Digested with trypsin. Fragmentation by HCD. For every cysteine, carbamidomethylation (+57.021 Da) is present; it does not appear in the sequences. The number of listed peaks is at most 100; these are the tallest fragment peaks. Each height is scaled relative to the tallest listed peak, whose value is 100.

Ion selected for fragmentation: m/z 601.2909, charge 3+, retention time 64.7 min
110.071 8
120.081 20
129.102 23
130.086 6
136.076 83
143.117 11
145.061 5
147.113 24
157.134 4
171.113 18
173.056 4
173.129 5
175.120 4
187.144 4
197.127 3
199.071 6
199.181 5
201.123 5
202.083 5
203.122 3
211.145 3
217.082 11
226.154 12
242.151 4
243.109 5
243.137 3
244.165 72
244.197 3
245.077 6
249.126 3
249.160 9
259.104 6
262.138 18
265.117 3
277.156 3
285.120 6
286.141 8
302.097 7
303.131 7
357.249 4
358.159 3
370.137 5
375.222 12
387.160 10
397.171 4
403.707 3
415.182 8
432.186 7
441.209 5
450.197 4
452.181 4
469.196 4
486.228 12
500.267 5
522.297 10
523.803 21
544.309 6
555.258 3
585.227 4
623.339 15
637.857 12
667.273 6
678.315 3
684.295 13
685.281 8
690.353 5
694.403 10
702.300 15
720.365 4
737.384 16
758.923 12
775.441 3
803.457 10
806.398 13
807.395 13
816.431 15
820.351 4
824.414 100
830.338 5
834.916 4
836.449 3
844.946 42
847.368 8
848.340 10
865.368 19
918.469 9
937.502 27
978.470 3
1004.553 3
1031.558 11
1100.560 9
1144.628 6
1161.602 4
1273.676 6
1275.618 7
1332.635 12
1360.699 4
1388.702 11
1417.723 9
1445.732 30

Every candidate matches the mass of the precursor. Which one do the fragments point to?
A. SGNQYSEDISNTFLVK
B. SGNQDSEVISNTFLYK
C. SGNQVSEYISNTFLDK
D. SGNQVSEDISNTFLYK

C

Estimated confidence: 99%
Fragment annotation: 824.414 y7; 136.076 immonium Y; 937.502 y8; 147.113 y1; 129.102 y1-18; 120.081 immonium F; 865.368 b8; 262.138 y2; 737.384 y6; 702.300 b7; 623.339 y5; 684.295 b7-18; 807.395 y7-17; 806.398 y7-18; 486.228 b5; 375.222 y3; 217.082 SE internal; 387.160 b4; 522.297 y4; 848.340 b8-17; 249.160 YI-28 internal; 1100.560 y9; 685.281 b7-17; 847.368 b8-18; 303.131 SNT internal; 199.071 SE-18 internal; 130.086 y1-17; 259.104 b3; 285.120 SNT-18 internal; 145.061 b2; 201.123 IS internal; 243.109 NQ internal; 173.129 IS-28 internal; 202.083 SN internal; 370.137 b4-17; 450.197 SNTF internal; 469.196 b5-17; 720.365 y6-17; 555.258 b6-18; 978.470 b9; 277.156 YI internal; 403.707 y7-18^2+
Apparently also in the isolation window: LGDEILDYRDLAALPK (3+, m/z 601.33): 171.113 b2; 244.165 y2; 286.141 b3; 357.249 y3; 415.182 b4; 1445.732 b13